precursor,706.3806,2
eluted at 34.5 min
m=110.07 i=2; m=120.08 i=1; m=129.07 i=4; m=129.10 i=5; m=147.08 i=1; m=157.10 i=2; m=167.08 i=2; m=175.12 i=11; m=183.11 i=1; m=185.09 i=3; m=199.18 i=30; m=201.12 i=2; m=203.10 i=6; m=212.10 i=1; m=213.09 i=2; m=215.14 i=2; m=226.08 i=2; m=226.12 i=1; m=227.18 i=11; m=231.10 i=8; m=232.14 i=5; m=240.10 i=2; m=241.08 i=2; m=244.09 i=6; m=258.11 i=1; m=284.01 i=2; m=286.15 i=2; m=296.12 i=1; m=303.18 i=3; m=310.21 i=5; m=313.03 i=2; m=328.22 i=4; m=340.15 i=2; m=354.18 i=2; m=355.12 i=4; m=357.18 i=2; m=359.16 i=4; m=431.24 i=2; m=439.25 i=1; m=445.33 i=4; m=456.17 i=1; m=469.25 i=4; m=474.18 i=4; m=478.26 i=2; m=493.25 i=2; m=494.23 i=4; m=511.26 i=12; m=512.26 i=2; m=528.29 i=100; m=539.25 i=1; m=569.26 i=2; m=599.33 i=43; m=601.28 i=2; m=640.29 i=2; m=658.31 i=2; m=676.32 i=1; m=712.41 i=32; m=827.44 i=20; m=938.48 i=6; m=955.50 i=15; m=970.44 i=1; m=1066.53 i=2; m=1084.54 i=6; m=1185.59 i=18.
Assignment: LITQ(+0.98)QDLAPQQR
P(correct): 99%
Mods: deamidation on Q4
Error: -0.0 ppm
Explained intensity: 84%
Protein match: Tumor necrosis factor receptor superfamily member 10B (TNFRSF10B, O14763)
Protein positions: 55-66
Species: Homo sapiens
Observed mass: 1410.747 Da
Residues whose order the peaks leave open: none
Matched peaks:
528.29  y4
599.33  y5
712.41  y6
199.18  a2
827.44  y7
1185.59  y10
955.50  y8
511.26  y4-17
175.12  y1
227.18  b2
231.10  int TQ(+0.98)
1084.54  y9
244.09  int QD
203.10  int TQ(+0.98)-28
938.48  y8-17
310.21  b3-18
328.22  b3
359.16  int TQ(+0.98)Q
469.25  y8-18^2
474.18  int TQ(+0.98)QD
303.18  y2
431.24  y3
213.09  int TQ(+0.98)-18
215.14  int IT
357.18  int QDL
286.15  y2-17
354.18  int PQQ
1066.53  y9-18
439.25  b4-18
226.12  int PQ
258.11  int Q(+0.98)Q

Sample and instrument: Source organism: Homo sapiens. Fragment ions were generated by HCD.